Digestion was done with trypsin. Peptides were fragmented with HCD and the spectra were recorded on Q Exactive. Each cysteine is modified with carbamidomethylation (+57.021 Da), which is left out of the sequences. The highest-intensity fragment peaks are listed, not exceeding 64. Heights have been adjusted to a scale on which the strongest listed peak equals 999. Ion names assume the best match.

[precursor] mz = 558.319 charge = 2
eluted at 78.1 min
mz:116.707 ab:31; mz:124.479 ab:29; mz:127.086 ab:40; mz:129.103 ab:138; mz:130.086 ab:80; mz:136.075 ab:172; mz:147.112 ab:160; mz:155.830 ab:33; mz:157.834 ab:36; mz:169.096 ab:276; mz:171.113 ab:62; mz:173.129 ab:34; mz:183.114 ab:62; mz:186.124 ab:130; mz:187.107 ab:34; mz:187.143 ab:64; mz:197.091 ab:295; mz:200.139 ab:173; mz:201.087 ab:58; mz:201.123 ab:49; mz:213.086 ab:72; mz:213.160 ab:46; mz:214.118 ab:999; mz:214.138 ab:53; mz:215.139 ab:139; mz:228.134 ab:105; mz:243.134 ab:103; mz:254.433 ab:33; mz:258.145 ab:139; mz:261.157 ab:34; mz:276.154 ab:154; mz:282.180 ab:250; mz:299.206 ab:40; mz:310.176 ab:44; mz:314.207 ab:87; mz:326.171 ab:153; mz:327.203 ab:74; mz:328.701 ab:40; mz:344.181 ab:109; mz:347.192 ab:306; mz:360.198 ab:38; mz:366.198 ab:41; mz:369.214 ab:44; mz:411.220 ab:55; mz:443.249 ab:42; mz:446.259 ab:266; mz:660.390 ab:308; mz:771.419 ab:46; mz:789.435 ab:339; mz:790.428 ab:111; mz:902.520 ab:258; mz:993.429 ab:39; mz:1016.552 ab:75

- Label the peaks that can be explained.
  147.112  y1 +K
276.154  y2 +E
347.192  y3 +A
446.259  y4 +V
660.390  y6 +TI
789.435  y7 +E
902.520  y8 +I
1016.552  y9 +N
214.118  b2 +VN
327.203  b3 +I
129.103  y1-18
130.086  y1-17
258.145  y2-18
771.419  y7-18
443.249  y8-17(2+)
197.091  b2-17
310.176  b3-17
186.124  a2
299.206  a3
171.113  int. VA
187.143  int. TI-28
200.139  int. NI-28
201.087  int. AE
213.160  int. IV
215.139  int. TI
228.134  int. NI
243.134  int. IE
314.207  int. TIV
326.171  int. IET-18
344.181  int. IET

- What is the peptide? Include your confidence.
  VNIETIVAEK
Assignment confidence: near certain
Other possibilities: nothing close

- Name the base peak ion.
  m/z 214.118 is labelled b2, which refers to the first 2 residues (VN), charge 1+.